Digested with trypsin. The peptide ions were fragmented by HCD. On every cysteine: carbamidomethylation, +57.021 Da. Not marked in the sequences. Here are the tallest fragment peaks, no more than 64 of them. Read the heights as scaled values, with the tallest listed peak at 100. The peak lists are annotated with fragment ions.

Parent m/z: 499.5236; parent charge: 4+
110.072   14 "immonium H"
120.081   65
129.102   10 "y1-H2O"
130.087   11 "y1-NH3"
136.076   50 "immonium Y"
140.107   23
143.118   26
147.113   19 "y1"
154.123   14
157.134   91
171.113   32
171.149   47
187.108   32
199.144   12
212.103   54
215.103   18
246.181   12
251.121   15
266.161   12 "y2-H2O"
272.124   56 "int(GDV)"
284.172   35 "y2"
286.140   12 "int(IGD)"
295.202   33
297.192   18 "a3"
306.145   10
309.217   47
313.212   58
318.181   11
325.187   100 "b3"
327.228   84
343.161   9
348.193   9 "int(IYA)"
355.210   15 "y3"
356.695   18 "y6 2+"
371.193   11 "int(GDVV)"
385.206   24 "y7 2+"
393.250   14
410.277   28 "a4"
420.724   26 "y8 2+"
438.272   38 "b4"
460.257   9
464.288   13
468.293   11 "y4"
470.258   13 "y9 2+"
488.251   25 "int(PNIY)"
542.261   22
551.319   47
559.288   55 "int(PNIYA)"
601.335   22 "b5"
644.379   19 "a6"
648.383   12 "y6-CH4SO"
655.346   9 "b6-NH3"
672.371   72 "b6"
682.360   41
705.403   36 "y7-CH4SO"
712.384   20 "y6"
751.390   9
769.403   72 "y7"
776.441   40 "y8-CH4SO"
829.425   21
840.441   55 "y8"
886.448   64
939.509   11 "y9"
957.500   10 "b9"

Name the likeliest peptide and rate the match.
1) IPNIYAIGDVVAGPM[Oxidation]LAHK, probability 99%
Further peaks fit a co-eluting peptide: LGFMSAFVK, 2+, precursor 500.27. Ions: b2 (171.113); y2 (246.181); b3 (318.181); y3 (393.250); y4 (464.288); y5 (551.319); y6 (682.360); y7 (829.425); y8 (886.448)